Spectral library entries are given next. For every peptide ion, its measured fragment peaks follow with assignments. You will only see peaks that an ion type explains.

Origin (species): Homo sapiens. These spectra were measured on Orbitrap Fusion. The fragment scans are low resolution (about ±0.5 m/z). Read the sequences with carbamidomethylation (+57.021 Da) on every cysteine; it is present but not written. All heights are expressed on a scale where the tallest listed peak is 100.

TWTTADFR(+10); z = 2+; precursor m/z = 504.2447
- [120.1,9] = Imm-F
- [159.1,15] = Imm-W
- [185.1,21] = y1
- [260.1,62] = a2
- [288.1,22] = b2
- [314.2,8] = y2-H2O
- [332.2,100] = y2
- [371.2,3] = b3-H2O
- [389.2,4] = b3
- [429.2,5] = y3-H2O
- [447.2,5] = y3
- [500.2,3] = y4-H2O
- [518.2,8] = y4
- [619.3,19] = y5
- [620.3,6] = y5 isotope
- [676.3,6] = b6
- [702.3,5] = y6-H2O
- [720.3,75] = y6
- [721.3,27] = y6 isotope
Posterior probability: 0.99

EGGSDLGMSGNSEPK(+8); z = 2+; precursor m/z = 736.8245
- [137.1,53] = y1-H2O
- [155.0,15] = y1
- [169.1,17] = b2-H2O
- [187.0,10] = b2
- [226.1,18] = b3-H2O
- [234.2,18] = y2-H2O
- [244.1,10] = b3
- [252.2,83] = y2
- [313.1,12] = b4-H2O
- [363.2,15] = y3-H2O
- [428.1,30] = b5-H2O
- [429.1,11] = b5-H2O isotope
- [468.2,14] = y4
- [531.1,9] = a6
- [541.1,9] = b6-H2O
- [598.2,16] = b7-H2O
- [639.3,15] = y6
- [726.3,49] = y7
- [727.3,23] = y7 isotope
- [857.4,26] = y8
- [858.2,11] = y8 isotope
- [914.4,100] = y9
- [915.4,51] = y9 isotope
- [1027.4,23] = y10
- [1028.5,13] = y10 isotope
- [1142.4,9] = y11
Posterior probability: 0.99

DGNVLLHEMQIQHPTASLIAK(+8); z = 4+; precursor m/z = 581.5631
- [173.0,37] = b2
- [208.1,13] = y2-H2O
- [226.2,53] = y2
- [269.1,23] = b3-H2O
- [287.1,37] = b3
- [339.2,25] = y3
- [386.2,11] = b4
- [452.4,35] = y4
- [571.6,70] = y15+++
- [610.3,18] = y6
- [711.5,22] = y7
- [712.4,12] = y7 isotope
- [723.5,18] = y13++
- [808.4,100] = y8
- [809.4,42] = y8 isotope
- [856.6,24] = y15++
- [945.5,20] = y9
- [946.5,13] = y9 isotope
Posterior probability: 0.99

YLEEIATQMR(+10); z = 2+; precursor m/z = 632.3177
- [167.1,3] = y1-H2O
- [185.1,18] = y1
- [249.1,99] = a2
- [259.1,15] = b2-H2O
- [277.1,32] = b2
- [298.1,6] = y2-H2O
- [316.2,7] = y2
- [406.2,13] = b3
- [407.1,3] = b3 isotope
- [426.2,5] = y3-H2O
- [444.2,9] = y3
- [527.1,5] = y4-H2O
- [535.3,8] = b4
- [536.3,3] = b4 isotope
- [545.2,26] = y4
- [546.2,5] = y4 isotope
- [598.3,5] = y5-H2O
- [616.3,72] = y5
- [617.3,17] = y5 isotope
- [711.3,3] = y6-H2O
- [729.4,45] = y6
- [730.4,16] = y6 isotope
- [840.4,6] = y7-H2O
- [858.4,52] = y7
- [859.4,20] = y7 isotope
- [969.4,15] = y8-H2O
- [987.4,100] = y8
- [988.4,54] = y8 isotope
- [1100.5,13] = y9
- [1101.5,8] = y9 isotope
Posterior probability: 0.99

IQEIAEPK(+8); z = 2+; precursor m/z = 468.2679
- [137.1,12] = y1-H2O
- [155.1,10] = y1
- [225.1,12] = b2-NH3
- [234.1,13] = y2-H2O
- [242.1,14] = b2
- [252.1,100] = y2
- [353.2,3] = b3-H2O
- [354.1,9] = b3-NH3
- [363.2,17] = y3-H2O
- [371.1,6] = b3
- [381.2,5] = y3
- [402.8,11] = y7-H2O++
- [452.2,14] = y4
- [453.2,3] = y4 isotope
- [565.3,10] = y5
- [566.2,2] = y5 isotope
- [676.3,4] = y6-H2O
- [694.3,20] = y6
- [695.3,6] = y6 isotope
- [804.3,2] = y7-H2O
- [805.3,10] = y7-NH3
- [806.3,4] = y7-NH3 isotope
- [822.4,10] = y7
- [823.3,4] = y7 isotope
Posterior probability: 0.99